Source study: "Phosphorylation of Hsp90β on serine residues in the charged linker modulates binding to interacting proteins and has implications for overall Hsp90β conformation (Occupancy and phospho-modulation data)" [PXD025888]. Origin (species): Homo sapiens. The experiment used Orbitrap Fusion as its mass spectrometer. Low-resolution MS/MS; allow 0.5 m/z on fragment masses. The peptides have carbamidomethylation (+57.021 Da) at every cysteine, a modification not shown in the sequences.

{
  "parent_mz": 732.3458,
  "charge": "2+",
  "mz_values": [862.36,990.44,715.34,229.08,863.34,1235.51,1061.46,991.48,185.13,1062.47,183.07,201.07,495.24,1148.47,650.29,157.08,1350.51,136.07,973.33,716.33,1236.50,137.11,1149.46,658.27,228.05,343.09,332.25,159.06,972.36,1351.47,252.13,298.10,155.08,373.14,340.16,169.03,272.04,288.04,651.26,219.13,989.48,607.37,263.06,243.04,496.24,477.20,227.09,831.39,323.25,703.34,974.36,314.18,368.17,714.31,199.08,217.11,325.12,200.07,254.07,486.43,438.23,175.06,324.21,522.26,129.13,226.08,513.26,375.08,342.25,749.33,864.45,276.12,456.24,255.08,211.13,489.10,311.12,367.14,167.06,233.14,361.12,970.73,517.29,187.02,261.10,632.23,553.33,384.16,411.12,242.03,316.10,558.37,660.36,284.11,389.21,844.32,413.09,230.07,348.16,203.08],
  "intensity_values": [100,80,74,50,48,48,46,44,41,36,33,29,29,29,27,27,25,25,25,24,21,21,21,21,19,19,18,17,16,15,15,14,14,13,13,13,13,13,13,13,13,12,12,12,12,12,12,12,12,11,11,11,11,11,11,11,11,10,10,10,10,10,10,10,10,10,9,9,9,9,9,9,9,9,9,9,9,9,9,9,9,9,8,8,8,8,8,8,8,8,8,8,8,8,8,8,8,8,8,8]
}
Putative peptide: LDSSAQFGYYFR(+10)
Confidence: almost certain, 99%
Modified residues: a heavy SILAC label on R12 | Share of listed intensity explained: 55% | Protein: DNA mismatch repair protein Msh2 (MSH2, P43246) | Location: 513-524
Identified fragments:
m/z 136.07: immonium Y
m/z 167.06: y1-H2O+
m/z 185.13: y1+
m/z 201.07: a2+
m/z 211.13: b2-H2O+
m/z 229.08: b2+
m/z 288.04: a3+
m/z 298.10: b3-H2O+
m/z 314.18: y2-H2O+
m/z 316.10: b3+
m/z 332.25: y2+
m/z 375.08: a4+
m/z 456.24: b5-H2O+
m/z 477.20: y3-H2O+
m/z 495.24: y3+
m/z 496.24: y3+ isotope
m/z 658.27: y4+
m/z 715.34: y5+
m/z 716.33: y5+ isotope
m/z 749.33: b7+
m/z 844.32: y6-H2O+
m/z 862.36: y6+
m/z 863.34: y6+ isotope
m/z 990.44: y7+
m/z 991.48: y7+ isotope
m/z 1061.46: y8+
m/z 1062.47: y8+ isotope
m/z 1148.47: y9+
m/z 1149.46: y9+ isotope
m/z 1235.51: y10+
m/z 1236.50: y10+ isotope
m/z 1350.51: y11+
m/z 1351.47: y11+ isotope